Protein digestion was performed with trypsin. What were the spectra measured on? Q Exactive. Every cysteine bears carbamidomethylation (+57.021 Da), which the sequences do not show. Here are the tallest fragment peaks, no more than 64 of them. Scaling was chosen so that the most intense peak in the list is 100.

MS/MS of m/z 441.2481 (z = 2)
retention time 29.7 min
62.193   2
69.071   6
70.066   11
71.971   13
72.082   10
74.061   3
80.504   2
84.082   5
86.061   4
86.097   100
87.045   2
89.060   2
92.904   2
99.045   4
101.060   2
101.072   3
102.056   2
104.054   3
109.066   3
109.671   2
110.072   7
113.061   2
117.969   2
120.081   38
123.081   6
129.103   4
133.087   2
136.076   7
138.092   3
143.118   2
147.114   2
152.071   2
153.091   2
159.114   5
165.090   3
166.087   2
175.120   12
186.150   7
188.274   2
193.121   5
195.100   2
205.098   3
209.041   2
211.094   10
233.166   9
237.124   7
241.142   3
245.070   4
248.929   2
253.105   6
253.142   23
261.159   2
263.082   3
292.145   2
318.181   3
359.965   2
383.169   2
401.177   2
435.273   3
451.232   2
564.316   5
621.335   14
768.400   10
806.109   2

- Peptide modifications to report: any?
  No modification to report.

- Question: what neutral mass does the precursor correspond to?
  880.482 Da = 2 × (m/z − 1.00728).

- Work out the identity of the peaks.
  175.120 [y1 +R], 451.232 [y3 +FE], 564.316 [y4 +L], 621.335 [y5 +G], 768.400 [y6 +F], 261.159 [b2 +IF], 318.181 [b3 +G], 233.166 [a2], 205.098 [internal-FG], 86.097 [imm L/I], 102.056 [imm E], 120.081 [imm F]

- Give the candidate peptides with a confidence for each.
  IFGLFER - 95%

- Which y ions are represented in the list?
  y1, y3, y4, y5 and y6.

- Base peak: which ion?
  It is imm L/I at m/z 86.097: the immonium ion of leucine or isoleucine.